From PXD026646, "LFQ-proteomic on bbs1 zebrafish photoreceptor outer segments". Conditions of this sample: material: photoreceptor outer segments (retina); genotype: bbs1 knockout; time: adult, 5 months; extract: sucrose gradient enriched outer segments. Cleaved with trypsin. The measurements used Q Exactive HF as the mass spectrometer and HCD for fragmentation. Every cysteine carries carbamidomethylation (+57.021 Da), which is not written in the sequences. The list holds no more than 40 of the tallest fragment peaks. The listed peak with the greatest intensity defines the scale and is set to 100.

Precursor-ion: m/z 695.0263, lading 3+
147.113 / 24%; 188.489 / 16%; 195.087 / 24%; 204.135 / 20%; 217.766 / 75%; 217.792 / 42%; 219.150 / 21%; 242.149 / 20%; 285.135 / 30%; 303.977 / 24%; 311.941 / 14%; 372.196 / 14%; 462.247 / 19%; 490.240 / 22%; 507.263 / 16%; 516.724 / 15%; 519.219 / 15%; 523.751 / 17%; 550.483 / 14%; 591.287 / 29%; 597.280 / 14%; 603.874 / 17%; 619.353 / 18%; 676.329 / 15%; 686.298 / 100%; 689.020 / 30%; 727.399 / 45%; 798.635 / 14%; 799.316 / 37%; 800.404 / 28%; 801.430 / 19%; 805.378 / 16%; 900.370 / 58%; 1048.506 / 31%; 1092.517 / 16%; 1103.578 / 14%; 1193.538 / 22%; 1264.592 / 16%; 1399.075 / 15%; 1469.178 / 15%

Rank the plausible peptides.
#1 HGITPLLSATYEGHVTCVK, 0.99

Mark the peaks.
| m/z | ion |
|---|---|
| 147.113 | y1 |
| 507.263 | y4 |
| 372.196 | y6^2+ |
| 800.404 | y7 |
| 1092.517 | y9 |
| 1193.538 | y10 |
| 597.280 | y10^2+ |
| 1264.592 | y11 |
| 676.329 | y12^2+ |
| 195.087 | b2 |
| 619.353 | b6 |
| 490.240 | y4-17 |
| 689.020 | precursor-18^3+ |

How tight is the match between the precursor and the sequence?
Computed m/z 695.0262, giving +0.1 ppm error.

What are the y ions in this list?
y1, y4, y6, y7, y9, y10, y11 and y12.